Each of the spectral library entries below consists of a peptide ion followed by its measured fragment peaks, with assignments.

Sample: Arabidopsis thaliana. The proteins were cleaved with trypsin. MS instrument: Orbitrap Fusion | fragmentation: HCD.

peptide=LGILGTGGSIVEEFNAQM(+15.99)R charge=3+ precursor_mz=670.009
110.072   14
120.073   10
120.081   100 [F immonium]
122.810   14
123.527   14
129.102   24
132.480   19
136.076   31
150.209   16
168.880   19
175.119   41 [y1]
181.628   87
186.087   23 [int. NA]
215.140   25
229.119   29 [int. VE]
259.094   25 [int. EE]
284.198   66 [b3]
322.156   33 [y2]
386.215   32 [y3-CH4SO]
457.251   37 [y4-CH4SO]
521.255   59 [y4]
554.289   20
571.296   73 [y5-CH4SO]
635.296   91 [y5]
718.365   69 [y6-CH4SO]
722.082   23
738.417   53 [b9-H2O]
756.422   26 [b9]
782.365   90 [y6]
788.855   21
794.535   22
847.410   60 [y7-CH4SO]
851.500   37 [b10-H2O]
869.503   30 [b10]
911.407   64 [y7]
976.447   82 [y8-CH4SO]
1040.450   72 [y8]
1075.504   32
1081.537   24
1939.522   24
Probability correct: 99%

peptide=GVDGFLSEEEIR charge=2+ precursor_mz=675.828
103.771   3
104.615   3
120.081   30 [F immonium]
129.102   36 [a2]
130.065   33
130.074   5
136.075   12
143.118   10
155.082   4
157.097   10 [b2]
159.094   6
169.133   9
171.112   7
175.119   13 [y1]
177.104   5
181.629   24
185.165   4
199.107   6
205.097   5
217.118   23
231.151   7
240.098   7
241.082   5
258.108   16
262.151   100
288.201   10 [y2]
299.171   8
310.782   5
320.124   8 [int. DGF]
354.166   9
371.241   21
374.171   9
377.142   7
417.246   6 [y3]
448.215   8
487.260   8
536.276   6
553.242   6
569.307   21
583.319   9
584.325   14
644.876   7
746.382   7
747.393   12
762.365   62 [y6]
785.424   12
845.460   9
846.447   8
875.450   50 [y7]
942.436   13
1022.521   8 [y8]
1032.504   9
1033.518   11
1039.599   7
1041.521   9
1079.540   19 [y9]
1134.547   9
1180.590   9
1194.558   23 [y10]
Probability correct: 99%

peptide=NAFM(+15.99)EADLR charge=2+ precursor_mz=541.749
86.097   32 [L/I immonium]
88.040   22 [D immonium]
100.864   13
110.072   27
120.082   54 [F immonium]
136.077   20
141.067   13
158.094   70 [a2]
175.121   30 [y1]
181.627   47
183.152   82
186.090   36 [b2]
214.088   23
272.176   39
288.208   100 [y2]
333.157   16 [b3]
375.681   19 [y6++]
403.234   19 [y3]
409.235   16
417.216   20 [y7-CH4SO++]
449.217   21 [y7++]
457.726   15
474.274   38 [y4]
509.763   16
585.310   18 [y5-H2O]
603.321   59 [y5]
686.358   46 [y6-CH4SO]
698.465   31
747.417   15
750.363   54 [y6]
774.413   18
833.432   62 [y7-CH4SO]
897.422   33 [y7]
968.493   16
978.452   28
Probability correct: 99%

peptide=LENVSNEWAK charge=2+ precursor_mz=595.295
86.091   3
86.096   51 [L/I immonium]
87.055   6 [N immonium]
102.055   10 [E immonium]
110.071   3
129.102   17 [y1-H2O]
130.086   5 [y1-NH3]
136.076   5
147.112   13 [y1]
159.091   7 [W immonium]
169.097   4
171.112   3
172.072   7
181.626   6
185.165   4
186.124   23 [int. NV-CO]
197.129   4
202.082   5 [int. SN]
214.119   8 [int. NV]
215.115   4
215.139   95 [a2]
218.150   20 [y2]
226.083   5 [int. EN-H2O]
243.134   62 [b2]
244.092   15 [int. EN]
257.162   4
285.156   7
297.155   4
310.177   7
311.179   9
325.150   3 [int. ENV-H2O]
331.125   14 [int. SNE]
333.179   3
343.162   4 [int. ENV]
357.177   35 [b3]
404.230   27 [y3]
428.249   9 [a4]
430.182   7
456.245   3 [b4]
489.206   4
515.262   5 [y4-H2O]
517.205   5 [int. SNEW]
527.205   3
533.273   10 [y4]
544.237   8
588.249   7
616.265   4
620.246   3
647.315   18 [y5]
655.277   3
685.297   3
716.329   3 [y6-H2O]
730.317   5
734.346   100 [y6]
801.347   4
833.414   29 [y7]
843.397   8
913.389   3
930.430   15 [y8-NH3]
947.456   91 [y8]
1058.481   5 [y9-H2O]
1059.468   6 [y9-NH3]
1076.499   19 [y9]
1087.472   9
Probability correct: 99%

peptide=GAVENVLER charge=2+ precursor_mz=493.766
84.045   4 [E-H2O immonium]
85.585   3
86.096   11 [L/I immonium]
101.071   17 [a2]
103.997   3
129.066   15 [b2]
141.102   5
143.117   5
173.129   8
175.119   26 [y1]
178.863   3
179.986   4
181.622   11
183.112   9
186.123   4
201.123   17 [int. VE-CO]
204.134   5
228.135   15 [b3]
229.118   19 [int. VE]
287.134   5 [y2-NH3]
297.156   5
304.162   16 [y2]
325.151   5 [int. VEN-H2O]
343.161   12 [int. VEN]
393.723   12
417.246   39 [y3]
516.316   23 [y4]
613.328   8 [y5-NH3]
630.358   90 [y5]
741.389   19 [y6-H2O]
742.366   7 [y6-NH3]
751.747   4
759.400   100 [y6]
759.553   8
770.366   5
786.424   6
858.468   22 [y7]
Probability correct: 99%